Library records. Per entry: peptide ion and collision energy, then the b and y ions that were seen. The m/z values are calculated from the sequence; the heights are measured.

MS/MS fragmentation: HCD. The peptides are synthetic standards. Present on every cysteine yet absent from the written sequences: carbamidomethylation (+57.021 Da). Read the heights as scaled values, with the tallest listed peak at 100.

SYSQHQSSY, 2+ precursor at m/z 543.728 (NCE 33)
[182.08,100] = y(1)
[251.10,58] = b(2)
[269.11,45] = y(2)
[338.13,6] = b(3)
[356.15,2] = y(3)
[366.16,3] = b(6)(2+)
[409.68,2] = b(7)(2+)
[466.19,10] = b(4)
[484.20,8] = y(4)
[500.21,1] = y(8)(2+)
[603.25,23] = b(5)
[621.26,56] = y(5)
[731.31,32] = b(6)
[749.32,5] = y(6)
[818.34,36] = b(7)
[836.35,83] = y(7)
[905.37,11] = b(8)
[999.42,4] = y(8)

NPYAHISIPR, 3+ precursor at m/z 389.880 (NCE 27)
[136.59,5] = y(2)(2+)
[175.12,17] = y(1)
[212.10,2] = b(2)
[272.17,100] = y(2)
[293.19,5] = y(5)(2+)
[361.72,25] = y(6)(2+)
[375.17,13] = b(3)
[385.26,26] = y(3)
[397.24,56] = y(7)(2+)
[446.20,1] = b(4)
[472.29,98] = y(4)
[478.77,23] = y(8)(2+)
[527.30,25] = y(9)(2+)
[583.26,2] = b(5)
[585.37,35] = y(5)
[722.43,9] = y(6)
[793.47,10] = y(7)
[956.53,2] = y(8)

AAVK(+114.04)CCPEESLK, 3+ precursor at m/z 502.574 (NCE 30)
[143.08,26] = b(2)
[147.11,11] = y(1)
[242.15,6] = b(3)
[242.65,2] = b(4)(2+)
[260.20,4] = y(2)
[322.66,3] = b(5)(2+)
[347.23,11] = y(3)
[351.69,24] = y(6)(2+)
[431.70,3] = y(7)(2+)
[476.27,16] = y(4)
[484.29,6] = b(4)
[511.72,4] = y(8)(2+)
[605.31,13] = y(5)
[632.79,40] = y(9)(2+)
[644.32,5] = b(5)
[682.32,31] = y(10)(2+)
[702.37,100] = y(6)
[717.84,6] = y(11)(2+)
[804.35,4] = b(6)
[862.40,17] = y(7)
[1022.43,24] = y(8)
[1264.57,2] = y(9)